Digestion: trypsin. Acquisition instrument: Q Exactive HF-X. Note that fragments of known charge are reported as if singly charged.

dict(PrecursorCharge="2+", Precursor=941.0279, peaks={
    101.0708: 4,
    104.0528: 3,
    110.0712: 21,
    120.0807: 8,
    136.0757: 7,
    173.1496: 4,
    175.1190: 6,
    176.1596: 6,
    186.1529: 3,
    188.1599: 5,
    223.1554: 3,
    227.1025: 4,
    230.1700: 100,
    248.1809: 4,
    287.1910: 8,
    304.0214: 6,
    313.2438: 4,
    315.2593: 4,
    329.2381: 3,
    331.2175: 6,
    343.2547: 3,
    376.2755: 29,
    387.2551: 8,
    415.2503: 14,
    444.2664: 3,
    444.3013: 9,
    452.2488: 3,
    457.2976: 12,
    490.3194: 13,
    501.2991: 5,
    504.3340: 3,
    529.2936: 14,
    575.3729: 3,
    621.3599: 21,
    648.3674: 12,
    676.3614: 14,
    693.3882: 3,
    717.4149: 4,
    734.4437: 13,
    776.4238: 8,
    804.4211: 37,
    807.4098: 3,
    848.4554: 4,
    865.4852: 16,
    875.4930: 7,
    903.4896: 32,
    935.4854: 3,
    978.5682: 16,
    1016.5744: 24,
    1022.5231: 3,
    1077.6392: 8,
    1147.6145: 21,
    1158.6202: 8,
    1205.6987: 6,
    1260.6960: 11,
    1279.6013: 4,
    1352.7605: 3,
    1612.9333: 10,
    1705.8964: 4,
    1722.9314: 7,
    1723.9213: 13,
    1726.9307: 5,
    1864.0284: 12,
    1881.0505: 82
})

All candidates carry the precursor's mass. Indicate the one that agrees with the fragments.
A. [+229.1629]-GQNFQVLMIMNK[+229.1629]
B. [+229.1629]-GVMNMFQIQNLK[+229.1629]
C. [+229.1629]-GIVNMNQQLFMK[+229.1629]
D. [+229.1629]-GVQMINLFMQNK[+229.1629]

[+229.1629]-GQNFQVLMIMNK[+229.1629], candidate A. Looking at matched b and y ions, we get 18 for A, 2 for B, 2 for C and 3 for D.

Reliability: high, 99%
Peak annotations: 376.2755 = y1, 490.3194 = y2, 621.3599 = y3, 734.4437 = y4, 865.4852 = y5, 978.5682 = y6, 1077.6392 = y7, 1205.6987 = y8, 1352.7605 = y9, 287.1910 = b1, 415.2503 = b2, 529.2936 = b3, 676.3614 = b4, 804.4211 = b5, 903.4896 = b6, 1016.5744 = b7, 1147.6145 = b8, 1260.6960 = b9, 717.4149 = y4-NH3, 848.4554 = y5-NH3, 387.2551 = a2, 501.2991 = a3, 648.3674 = a4, 776.4238 = a5, 875.4930 = a6, 1881.0505 = precursor, 101.0708 = Q immonium, 104.0528 = M immonium, 120.0807 = F immonium, 230.1700 = tag ion